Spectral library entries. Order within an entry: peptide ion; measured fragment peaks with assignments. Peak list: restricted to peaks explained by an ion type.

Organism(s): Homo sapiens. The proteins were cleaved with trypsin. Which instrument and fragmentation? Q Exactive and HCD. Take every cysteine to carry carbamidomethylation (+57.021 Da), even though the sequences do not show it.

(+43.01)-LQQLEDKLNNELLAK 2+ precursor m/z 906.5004
147.113	69	y1
157.097	34	b1
200.138	19	y2-18
214.154	10	internal QL-28
218.150	95	y2
225.123	29	internal LE-18
242.149	100	internal QL
243.133	9	internal LE
244.092	12	internal NE
244.130	12	internal DK
257.124	70	internal QQ
268.130	33	b2-17
285.156	76	b2
331.234	47	y3
357.174	11	internal NEL
370.208	66	internal QQL
396.188	23	b3-17
413.214	51	b3
444.319	27	y4
471.220	21	internal LNNE
526.299	21	b4
801.443	31	y7
914.530	23	y8
1157.651	20	y10
Certainty: strong, 90%

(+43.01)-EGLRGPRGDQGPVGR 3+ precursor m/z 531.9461
145.061	32	a1
155.081	24	internal GP
158.092	44	y1-17
173.056	60	b1
175.119	93	y1
215.114	13	y2-17
230.077	10	b2
232.140	26	y2
254.149	15	internal GPV
331.208	29	y3
405.223	26	b7^2+
428.261	57	y4
474.597	30	y14^3+
482.734	11	b9-17^2+
485.281	77	y5
491.247	62	b9^2+
526.269	22	prec-17^3+
548.285	55	y11^2+
555.279	10	b10^2+
583.788	27	b11^2+
596.314	48	y6-17
613.342	100	y6
702.878	34	y14-17^2+
785.386	15	y8
792.409	14	b7-17
964.457	10	b9-17
Certainty: strong, 90%